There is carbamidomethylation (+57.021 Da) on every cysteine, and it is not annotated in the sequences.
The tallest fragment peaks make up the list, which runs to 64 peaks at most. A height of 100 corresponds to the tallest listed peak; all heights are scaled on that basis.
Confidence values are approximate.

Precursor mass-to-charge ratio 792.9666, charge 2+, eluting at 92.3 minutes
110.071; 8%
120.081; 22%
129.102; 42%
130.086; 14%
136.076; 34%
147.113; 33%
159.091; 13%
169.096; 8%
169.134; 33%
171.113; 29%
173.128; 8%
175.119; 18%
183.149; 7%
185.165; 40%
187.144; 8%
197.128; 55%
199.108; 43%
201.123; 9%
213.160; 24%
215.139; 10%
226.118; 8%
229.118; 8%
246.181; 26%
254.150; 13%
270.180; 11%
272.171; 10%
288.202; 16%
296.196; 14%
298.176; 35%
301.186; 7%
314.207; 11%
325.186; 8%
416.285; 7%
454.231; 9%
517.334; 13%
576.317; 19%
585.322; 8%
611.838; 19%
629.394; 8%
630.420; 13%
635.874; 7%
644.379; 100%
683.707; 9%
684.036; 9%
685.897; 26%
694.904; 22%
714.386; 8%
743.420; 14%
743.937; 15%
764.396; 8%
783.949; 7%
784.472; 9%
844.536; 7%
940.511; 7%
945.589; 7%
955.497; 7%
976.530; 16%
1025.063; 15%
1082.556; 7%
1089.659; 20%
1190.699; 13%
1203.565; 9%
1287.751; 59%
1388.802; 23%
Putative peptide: VPTPTGSTTILTAVVK, confident, 99%
Elemental formula: C71H125N17O23
Monoisotopic mass: 1583.9134 Da
Mass error: +3.3 ppm
Explained intensity: 60%
Neutral mass: 1583.919 Da
Residues the ladder does not order: G6-S7, T8-I10, A13-V14
Explained peaks:
129.102	y1-H2O
130.086	y1-NH3
147.113	y1
169.134	a2
171.113	int AV
187.144	int TI-CO
197.128	b2
199.108	int PT
215.139	int TI
246.181	y2
270.180	a3
298.176	b3
416.285	y4
454.231	int PTPTG
517.334	y5
630.420	y6
635.874	y13-NH3^2
644.379	y13^2
685.897	y14-H2O^2
694.904	y14^2
743.420	y15^2
783.949	prec-H2O^2
945.589	y9
955.497	b10
1089.659	y11
1190.699	y12
1287.751	y13
1388.802	y14

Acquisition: Protease for the digest: trypsin.